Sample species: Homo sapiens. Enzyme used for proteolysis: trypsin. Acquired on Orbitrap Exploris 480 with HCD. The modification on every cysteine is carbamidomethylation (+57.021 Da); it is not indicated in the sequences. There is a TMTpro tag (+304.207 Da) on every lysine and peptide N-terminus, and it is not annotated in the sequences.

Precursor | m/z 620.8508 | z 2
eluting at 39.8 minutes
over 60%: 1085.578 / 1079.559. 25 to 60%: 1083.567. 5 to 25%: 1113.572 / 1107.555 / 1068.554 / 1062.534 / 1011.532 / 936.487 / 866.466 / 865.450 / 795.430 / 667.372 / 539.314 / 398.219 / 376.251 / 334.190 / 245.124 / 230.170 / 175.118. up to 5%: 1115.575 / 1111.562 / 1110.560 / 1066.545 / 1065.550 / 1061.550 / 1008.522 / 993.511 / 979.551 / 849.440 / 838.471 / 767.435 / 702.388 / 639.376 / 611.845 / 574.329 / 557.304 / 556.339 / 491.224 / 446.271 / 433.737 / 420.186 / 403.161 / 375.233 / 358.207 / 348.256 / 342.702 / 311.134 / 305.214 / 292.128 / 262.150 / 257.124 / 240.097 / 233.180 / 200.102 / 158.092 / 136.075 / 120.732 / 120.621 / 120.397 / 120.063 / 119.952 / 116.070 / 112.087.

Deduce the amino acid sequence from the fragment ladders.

A precursor at m/z 620.8508 with charge 2+ means a neutral mass of 1239.687 Da.

y ions read from the C-terminal end; the starting point is water plus a proton (19.018):
y1 175.118: +156.100 = R
y2 262.150: +87.032 = S
y3 375.233: +113.083 = L/I
y4 446.271: +71.038 = A
y5 574.329: +128.058 = Q
y6 702.388: +128.059 = Q
y7 865.450: +163.062 = Y
Delta mass, final y ion to intact peptide (MH+): 375.24 = A with the terminal +304.21

Series: b; read from: N-terminus; start: a proton (1.007):
b1 376.251: +375.244 = A with the terminal +304.21
b2 539.314: +163.063 = Y
b3 667.372: +128.058 = Q
b4 795.430: +128.058 = Q
b5 866.466: +71.036 = A
b6 979.551: +113.085 = L/I
The gap from the last b ion to the whole peptide (MH+, less water) is 243.13, which corresponds to a gap (could be R + S, in either order)

AYQQALSR is the matched peptide, and its calculated mass is 1239.690 Da. The steps do not tell L from I, so the letters chosen there are not shown by the ladders.

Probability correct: 99%
Peak assignments: 112.087 = immonium R-NH3 | 136.075 = immonium Y | 158.092 = y1-NH3 | 175.118 = y1 | 245.124 = y2-NH3 | 262.150 = y2 | 305.214 = whole tag | 348.256 = a1 | 358.207 = y3-NH3 | 375.233 = y3 | 376.251 = b1 | 420.186 = internal YQQ | 446.271 = y4 | 491.224 = internal YQQA | 539.314 = b2 | 557.304 = y5-NH3 | 574.329 = y5 | 611.845 = p-H2O^2 | 639.376 = a3 | 667.372 = b3 | 702.388 = y6 | 767.435 = a4 | 795.430 = b4 | 838.471 = a5 | 849.440 = b5-NH3 | 865.450 = y7 | 866.466 = b5 | 979.551 = b6